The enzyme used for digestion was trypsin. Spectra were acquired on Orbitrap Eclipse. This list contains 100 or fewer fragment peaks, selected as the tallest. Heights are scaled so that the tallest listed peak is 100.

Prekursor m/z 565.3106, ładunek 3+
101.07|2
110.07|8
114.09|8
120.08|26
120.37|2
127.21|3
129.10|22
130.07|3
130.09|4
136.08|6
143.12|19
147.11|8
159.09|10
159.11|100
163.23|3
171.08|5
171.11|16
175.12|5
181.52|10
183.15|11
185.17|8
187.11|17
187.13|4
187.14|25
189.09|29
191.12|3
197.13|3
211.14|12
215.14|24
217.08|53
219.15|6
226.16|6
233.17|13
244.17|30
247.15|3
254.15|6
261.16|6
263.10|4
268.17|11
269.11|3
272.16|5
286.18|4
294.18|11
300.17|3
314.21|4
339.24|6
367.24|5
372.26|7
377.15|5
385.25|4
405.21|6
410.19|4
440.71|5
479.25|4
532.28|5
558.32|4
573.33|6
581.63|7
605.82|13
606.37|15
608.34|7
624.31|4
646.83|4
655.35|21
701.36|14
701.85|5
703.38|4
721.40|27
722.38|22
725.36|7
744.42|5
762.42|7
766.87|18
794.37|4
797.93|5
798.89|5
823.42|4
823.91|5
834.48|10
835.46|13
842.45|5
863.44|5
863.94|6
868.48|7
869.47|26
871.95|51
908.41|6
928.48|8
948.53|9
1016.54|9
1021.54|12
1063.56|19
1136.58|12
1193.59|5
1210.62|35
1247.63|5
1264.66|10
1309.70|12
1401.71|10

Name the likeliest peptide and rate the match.
VATLVFDNLDSFKPK
Posterior probability: 99%

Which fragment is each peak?
1210.62 -> y10, 244.17 -> y2, 721.40 -> y6, 120.08 -> imm. F, 129.10 -> y1-18, 655.35 -> y11^2, 143.12 -> a2, 1063.56 -> y9, 171.11 -> b2, 606.37 -> y5, 605.82 -> y10^2, 1309.70 -> y11, 268.17 -> internal-ATL-18, 834.48 -> y7, 948.53 -> y8, 147.11 -> y1, 762.42 -> y13^2, 372.26 -> y3, 254.15 -> b3-18, 226.16 -> y2-18, 367.24 -> b4-18, 842.45 -> b8-18, 797.93 -> y14^2, 1193.59 -> y10-17, 377.15 -> internal-FDN, 532.28 -> y9^2, 272.16 -> b3, 703.38 -> y6-18, 130.09 -> y1-17, 314.21 -> internal-TLV, 646.83 -> y11-17^2, 286.18 -> internal-ATL, 385.25 -> b4

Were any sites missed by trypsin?
No missed sites.

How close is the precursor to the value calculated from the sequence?
The calculated m/z is 565.3102, so the error is +0.8 ppm.

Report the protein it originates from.
RAP domain-containing protein (TGME49_237010, S8EW79), residues 360 to 374.